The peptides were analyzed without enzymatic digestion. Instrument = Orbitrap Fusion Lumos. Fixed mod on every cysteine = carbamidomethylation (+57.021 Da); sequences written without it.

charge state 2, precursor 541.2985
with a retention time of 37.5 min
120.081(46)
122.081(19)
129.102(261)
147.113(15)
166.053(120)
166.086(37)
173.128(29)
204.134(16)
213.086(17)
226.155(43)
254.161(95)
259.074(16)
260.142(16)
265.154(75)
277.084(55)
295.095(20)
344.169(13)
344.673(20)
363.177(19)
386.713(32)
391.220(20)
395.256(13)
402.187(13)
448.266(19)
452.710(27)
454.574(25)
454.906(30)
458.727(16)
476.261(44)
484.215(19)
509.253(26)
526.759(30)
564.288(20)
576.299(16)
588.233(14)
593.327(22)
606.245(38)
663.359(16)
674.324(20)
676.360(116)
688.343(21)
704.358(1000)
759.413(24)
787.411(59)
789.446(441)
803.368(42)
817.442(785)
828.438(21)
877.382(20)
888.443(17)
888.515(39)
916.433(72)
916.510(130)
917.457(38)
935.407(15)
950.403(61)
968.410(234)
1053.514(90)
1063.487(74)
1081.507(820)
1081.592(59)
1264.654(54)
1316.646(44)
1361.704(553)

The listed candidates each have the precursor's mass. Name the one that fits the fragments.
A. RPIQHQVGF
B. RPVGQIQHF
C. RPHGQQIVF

Answer: C

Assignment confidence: secure, 99%
Interpreted peaks:
- imm. F, 120.08
- y1, 166.09
- b2, 254.16
- y2, 265.15
- b6-NH3(2+), 344.17
- b3, 391.22
- b5, 576.30
- a6, 676.36
- b6, 704.36
- a7, 789.45
- b7, 817.44
- y7, 828.44
- a8, 888.52
- b8, 916.51
- precursor, 1081.59
Apparently also in the isolation window: LPQHPDVEM[Oxidation] (2+, m/z 541.25): y1 166.05, y2 295.10, b4 476.26, y5 606.25, b6 688.34, b7 787.41, y8 968.41